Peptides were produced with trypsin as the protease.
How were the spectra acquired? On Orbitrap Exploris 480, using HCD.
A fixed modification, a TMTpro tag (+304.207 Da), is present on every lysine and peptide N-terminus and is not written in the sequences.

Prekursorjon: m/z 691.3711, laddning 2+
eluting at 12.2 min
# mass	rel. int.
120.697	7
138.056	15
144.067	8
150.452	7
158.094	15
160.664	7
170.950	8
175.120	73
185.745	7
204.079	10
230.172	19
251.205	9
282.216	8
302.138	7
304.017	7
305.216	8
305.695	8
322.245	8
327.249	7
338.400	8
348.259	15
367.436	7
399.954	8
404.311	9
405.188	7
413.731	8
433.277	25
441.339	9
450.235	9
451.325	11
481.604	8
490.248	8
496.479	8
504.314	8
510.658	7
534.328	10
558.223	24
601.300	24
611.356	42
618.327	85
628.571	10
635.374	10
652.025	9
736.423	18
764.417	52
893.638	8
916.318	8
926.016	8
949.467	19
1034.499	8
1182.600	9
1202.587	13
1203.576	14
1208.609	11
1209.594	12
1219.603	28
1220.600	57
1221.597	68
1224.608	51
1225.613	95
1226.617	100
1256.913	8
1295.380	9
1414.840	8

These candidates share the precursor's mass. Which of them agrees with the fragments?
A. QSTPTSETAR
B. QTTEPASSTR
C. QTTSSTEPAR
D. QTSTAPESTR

Best fit: B
Series b and y, matched ions: 3 for A, 8 for B, 5 for C and 4 for D.

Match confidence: 0.98
Peak identities: y6 (618.327), y1 (175.120), b4 (764.417), b1 (433.277), y6-NH3 (601.300), y9 (949.467), a4 (736.423), y1-NH3 (158.094), b2 (534.328), b3 (635.374), y4 (450.235), tag ion (305.216)